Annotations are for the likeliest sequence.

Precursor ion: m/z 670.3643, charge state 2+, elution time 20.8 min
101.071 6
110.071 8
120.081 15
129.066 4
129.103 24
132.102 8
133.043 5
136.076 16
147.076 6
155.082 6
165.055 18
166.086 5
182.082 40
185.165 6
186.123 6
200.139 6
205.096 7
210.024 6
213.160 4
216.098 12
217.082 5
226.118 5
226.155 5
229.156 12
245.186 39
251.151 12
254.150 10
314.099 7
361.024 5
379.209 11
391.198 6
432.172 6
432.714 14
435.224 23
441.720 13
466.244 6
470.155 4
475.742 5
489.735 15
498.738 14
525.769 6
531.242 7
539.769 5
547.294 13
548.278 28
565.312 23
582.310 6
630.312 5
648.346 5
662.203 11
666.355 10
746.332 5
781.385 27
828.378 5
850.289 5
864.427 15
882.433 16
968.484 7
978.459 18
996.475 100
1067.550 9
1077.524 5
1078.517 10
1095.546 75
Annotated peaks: 132.102 is y(1) +L; 245.186 is y(2) +I; 251.151 is b(2) +IH; 379.209 is b(3) +Q; 466.244 is b(4) +S; 565.312 is b(5) +V; 666.355 is b(6) +T; 781.385 is b(7) +D; 391.198 is b(7)++; 882.433 is b(8) +T; 441.720 is b(8)++; 996.475 is b(9) +N; 498.738 is b(9)++; 1095.546 is b(10) +V; 548.278 is b(10)++; 547.294 is b(5)-H2O; 648.346 is b(6)-H2O; 864.427 is b(8)-H2O; 432.714 is b(8)-H2O++; 978.459 is b(9)-H2O; 489.735 is b(9)-H2O++; 1077.524 is b(10)-H2O; 1078.517 is b(10)-NH3; 539.769 is b(10)-NH3++; 968.484 is a(9); 1067.550 is a(10); 185.165 is int(VI-CO); 213.160 is int(VI); 216.098 is int(QS); 217.082 is int(TD); 432.172 is int(TDTN); 101.071 is imm(Q); 110.071 is imm(H)
Putative IDs:
  IHQSVTDTNVIL	secure
Precursor error: -0.2 ppm | Bond coverage: 10 of 11 | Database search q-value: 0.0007 | Measured neutral mass: 1338.714 Da | Peptide ends: one end was not made by the enzyme

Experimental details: Origin (species): Homo sapiens. Hypotonic sperm lysis, reduction/alkylation, HCl acid extraction and TCA precipitation of protamines; SDS-PAGE protamine 1/2 bands digested with trypsin, chymotrypsin or elastase; nanoLC C18 30 min gradient, Orbitrap Fusion Lumos data-dependent MS/MS. Sample conditions: material: sperm; extract: acid-extracted protamines, gel bands of protamine 1 and 2. Enzyme: chymotrypsin. The mass spectrometer used for acquisition was Orbitrap Fusion Lumos.